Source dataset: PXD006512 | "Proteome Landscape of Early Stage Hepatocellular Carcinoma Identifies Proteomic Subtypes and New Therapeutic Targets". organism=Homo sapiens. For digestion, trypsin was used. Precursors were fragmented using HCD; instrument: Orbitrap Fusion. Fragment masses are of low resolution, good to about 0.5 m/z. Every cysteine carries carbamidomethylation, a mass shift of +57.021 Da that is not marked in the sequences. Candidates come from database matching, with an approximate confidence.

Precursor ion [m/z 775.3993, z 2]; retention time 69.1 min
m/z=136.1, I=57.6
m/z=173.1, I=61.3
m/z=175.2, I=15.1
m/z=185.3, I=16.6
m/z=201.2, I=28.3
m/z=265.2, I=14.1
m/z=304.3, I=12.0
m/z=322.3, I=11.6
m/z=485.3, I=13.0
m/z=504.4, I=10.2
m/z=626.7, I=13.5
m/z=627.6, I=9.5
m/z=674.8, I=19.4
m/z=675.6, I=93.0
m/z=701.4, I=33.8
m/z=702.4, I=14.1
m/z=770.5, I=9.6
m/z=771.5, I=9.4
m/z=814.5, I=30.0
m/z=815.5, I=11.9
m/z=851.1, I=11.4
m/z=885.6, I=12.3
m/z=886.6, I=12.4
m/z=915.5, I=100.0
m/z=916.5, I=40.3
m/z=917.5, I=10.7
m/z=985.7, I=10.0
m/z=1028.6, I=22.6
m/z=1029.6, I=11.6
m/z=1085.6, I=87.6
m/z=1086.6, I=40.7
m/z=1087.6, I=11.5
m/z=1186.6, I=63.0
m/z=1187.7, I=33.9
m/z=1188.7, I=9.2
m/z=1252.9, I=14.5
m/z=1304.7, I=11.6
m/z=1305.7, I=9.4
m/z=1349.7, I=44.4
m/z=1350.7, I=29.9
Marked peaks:
136.1 → immonium Y
173.1 → a_2
175.2 → y_1
201.2 → b_2
304.3 → y_2-18
322.3 → y_2
485.3 → y_3
504.4 → b_5-18
675.6 → y_11(2+)
701.4 → y_5
702.4 → y_5+i
814.5 → y_6
815.5 → y_6+i
915.5 → y_7
916.5 → y_7+i
1028.6 → y_8
1029.6 → y_8+i
1085.6 → y_9
1086.6 → y_9+i
1186.6 → y_10
1187.7 → y_10+i
1349.7 → y_11
1350.7 → y_11+i
First choice: SIYTGITLSEYFR
ID confidence: 99%
Elemental formula: C72H108N16O22; Share of listed intensity explained: 81%; From protein: V-type proton ATPase catalytic subunit A (ATP6V1A, P38606); Measured neutral mass: 1548.784 Da; Peptide ends: one end was not made by the enzyme